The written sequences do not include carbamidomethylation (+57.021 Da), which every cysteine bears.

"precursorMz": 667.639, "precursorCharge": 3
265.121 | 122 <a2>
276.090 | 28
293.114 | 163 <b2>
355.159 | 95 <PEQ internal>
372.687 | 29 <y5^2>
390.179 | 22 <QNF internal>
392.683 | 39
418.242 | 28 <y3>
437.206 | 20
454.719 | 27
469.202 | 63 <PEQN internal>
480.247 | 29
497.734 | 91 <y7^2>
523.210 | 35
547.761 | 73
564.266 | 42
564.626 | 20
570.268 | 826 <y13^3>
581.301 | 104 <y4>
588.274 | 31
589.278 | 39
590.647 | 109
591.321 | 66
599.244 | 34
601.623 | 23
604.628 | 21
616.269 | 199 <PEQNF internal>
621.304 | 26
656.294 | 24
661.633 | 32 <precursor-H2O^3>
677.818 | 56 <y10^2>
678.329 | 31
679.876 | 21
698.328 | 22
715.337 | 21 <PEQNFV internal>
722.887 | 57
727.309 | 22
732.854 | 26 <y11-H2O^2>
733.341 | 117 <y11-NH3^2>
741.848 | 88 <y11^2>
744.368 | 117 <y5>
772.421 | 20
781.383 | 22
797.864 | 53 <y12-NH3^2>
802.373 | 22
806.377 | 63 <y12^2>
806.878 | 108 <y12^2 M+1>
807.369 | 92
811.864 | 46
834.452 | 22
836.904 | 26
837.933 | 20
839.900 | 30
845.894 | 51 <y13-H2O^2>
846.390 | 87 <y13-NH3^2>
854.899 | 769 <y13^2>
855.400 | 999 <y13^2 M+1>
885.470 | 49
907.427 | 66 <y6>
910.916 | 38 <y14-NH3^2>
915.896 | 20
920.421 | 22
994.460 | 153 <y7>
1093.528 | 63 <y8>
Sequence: YEPEQNFVSYYYKDR - firm
Calculated monoisotopic mass: 1999.8952 Da | Intensity explained: 79% | Residues whose order the peaks leave open: Y1-E2, N6-F7, K13-R15

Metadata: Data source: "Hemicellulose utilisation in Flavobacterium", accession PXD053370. The sample was prepared from Flavobacterium sp. F52. Experimental condition: strain: DSM2064 (UW101); material: whole cells; medium: minimal A medium with glucose. Digestion: trypsin. MS used: Orbitrap Fusion.